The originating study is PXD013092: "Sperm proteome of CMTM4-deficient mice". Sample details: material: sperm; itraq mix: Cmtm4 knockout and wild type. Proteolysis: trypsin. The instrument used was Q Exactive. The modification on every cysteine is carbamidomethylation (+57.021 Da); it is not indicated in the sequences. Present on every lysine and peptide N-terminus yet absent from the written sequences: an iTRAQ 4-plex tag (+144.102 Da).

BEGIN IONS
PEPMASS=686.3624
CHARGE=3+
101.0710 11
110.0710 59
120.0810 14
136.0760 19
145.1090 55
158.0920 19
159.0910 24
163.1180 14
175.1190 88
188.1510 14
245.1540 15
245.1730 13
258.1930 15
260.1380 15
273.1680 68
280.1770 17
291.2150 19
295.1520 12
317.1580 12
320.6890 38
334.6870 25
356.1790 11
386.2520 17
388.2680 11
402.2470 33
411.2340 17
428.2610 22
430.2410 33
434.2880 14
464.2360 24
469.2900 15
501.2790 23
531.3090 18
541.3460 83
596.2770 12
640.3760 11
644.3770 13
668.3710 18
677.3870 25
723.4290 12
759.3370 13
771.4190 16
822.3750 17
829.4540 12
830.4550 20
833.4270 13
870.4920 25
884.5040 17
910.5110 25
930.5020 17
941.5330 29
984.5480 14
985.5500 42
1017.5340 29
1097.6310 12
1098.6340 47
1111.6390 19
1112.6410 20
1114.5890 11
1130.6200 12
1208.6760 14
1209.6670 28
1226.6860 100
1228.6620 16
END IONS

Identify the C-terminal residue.
R (arginine).

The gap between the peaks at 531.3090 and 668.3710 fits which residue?
The step is 137.0620; histidine (H) has residue mass 137.0589 and matches it.

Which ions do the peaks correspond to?
mz,ion
175.1190,y(1) +R
644.3770,y(5)
930.5020,y(8) +SAQ
1017.5340,y(9) +S
1130.6200,y(10) +L
258.1930,b(1) +I
531.3090,b(3) +LC
668.3710,b(4) +H
334.6870,b(4) 2+
464.2360,b(6) 2+ +MQ
158.0920,y(1)-NH3
640.3760,a(4)
101.0710,immonium Q
110.0710,immonium H
145.1090,cleaved tag

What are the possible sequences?
ILCHMQLSSAQVEQLR [very strong]

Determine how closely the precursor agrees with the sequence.
The expected m/z is 686.3633, making the error -1.3 ppm.

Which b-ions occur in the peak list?
b1, b3, b4 and b6.